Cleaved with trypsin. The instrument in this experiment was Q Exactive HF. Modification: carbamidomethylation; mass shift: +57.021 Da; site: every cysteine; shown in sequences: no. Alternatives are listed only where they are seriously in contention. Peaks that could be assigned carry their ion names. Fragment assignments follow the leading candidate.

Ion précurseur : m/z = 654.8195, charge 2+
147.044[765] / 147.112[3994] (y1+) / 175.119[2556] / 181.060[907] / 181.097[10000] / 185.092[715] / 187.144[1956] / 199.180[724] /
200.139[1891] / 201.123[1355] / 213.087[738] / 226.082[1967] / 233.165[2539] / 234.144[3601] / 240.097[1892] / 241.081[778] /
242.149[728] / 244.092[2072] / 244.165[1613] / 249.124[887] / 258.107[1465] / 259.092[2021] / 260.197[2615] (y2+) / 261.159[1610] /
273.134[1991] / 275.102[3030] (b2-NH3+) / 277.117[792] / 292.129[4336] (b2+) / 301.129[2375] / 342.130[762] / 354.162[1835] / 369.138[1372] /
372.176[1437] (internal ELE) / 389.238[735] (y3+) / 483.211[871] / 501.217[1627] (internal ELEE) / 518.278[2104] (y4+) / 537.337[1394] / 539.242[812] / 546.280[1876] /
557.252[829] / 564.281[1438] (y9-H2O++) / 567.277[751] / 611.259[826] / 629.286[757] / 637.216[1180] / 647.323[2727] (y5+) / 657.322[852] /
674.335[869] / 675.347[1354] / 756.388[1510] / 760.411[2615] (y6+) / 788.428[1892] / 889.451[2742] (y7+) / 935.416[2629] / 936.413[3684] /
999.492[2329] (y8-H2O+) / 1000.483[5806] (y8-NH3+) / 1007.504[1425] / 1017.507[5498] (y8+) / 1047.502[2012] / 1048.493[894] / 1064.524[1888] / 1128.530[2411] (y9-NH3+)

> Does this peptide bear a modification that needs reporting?
The answer is no.

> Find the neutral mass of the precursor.
Subtract 1.00728 from the m/z and multiply the result by 2: 1307.624 Da.

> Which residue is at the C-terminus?
That is lysine (K).

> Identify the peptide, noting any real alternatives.
YQQELEEEIK, 99%